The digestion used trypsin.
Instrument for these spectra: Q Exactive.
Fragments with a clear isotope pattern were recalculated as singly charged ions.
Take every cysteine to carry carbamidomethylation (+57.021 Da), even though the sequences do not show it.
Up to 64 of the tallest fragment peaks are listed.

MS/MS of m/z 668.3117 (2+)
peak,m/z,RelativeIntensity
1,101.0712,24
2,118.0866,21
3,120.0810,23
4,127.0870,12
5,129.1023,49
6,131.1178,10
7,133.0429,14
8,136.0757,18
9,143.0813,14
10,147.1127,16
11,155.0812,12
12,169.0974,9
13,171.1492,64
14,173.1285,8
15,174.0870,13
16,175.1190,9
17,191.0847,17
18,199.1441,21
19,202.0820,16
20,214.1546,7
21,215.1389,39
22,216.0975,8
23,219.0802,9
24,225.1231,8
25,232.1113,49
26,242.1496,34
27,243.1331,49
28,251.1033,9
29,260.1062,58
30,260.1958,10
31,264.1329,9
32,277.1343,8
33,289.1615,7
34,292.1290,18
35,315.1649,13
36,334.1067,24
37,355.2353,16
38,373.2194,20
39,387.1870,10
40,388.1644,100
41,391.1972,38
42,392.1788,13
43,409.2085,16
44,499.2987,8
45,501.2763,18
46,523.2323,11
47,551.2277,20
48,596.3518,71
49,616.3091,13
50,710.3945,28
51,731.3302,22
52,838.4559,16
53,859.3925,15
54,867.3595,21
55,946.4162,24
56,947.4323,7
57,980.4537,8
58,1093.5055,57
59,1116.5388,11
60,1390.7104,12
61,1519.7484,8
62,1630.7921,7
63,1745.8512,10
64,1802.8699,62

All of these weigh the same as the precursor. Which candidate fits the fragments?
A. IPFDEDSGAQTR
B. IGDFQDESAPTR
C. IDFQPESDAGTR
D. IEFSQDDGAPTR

D fits best.

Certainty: secure, 99%
Labelled peaks:
101.0712  immonium Q
120.0810  immonium F
175.1190  y1
215.1389  a2
225.1231  b2-H2O
243.1331  b2
373.2194  y3
501.2763  y5
616.3091  y6
731.3302  y7
859.3925  y8
946.4162  y9
1093.5055  y10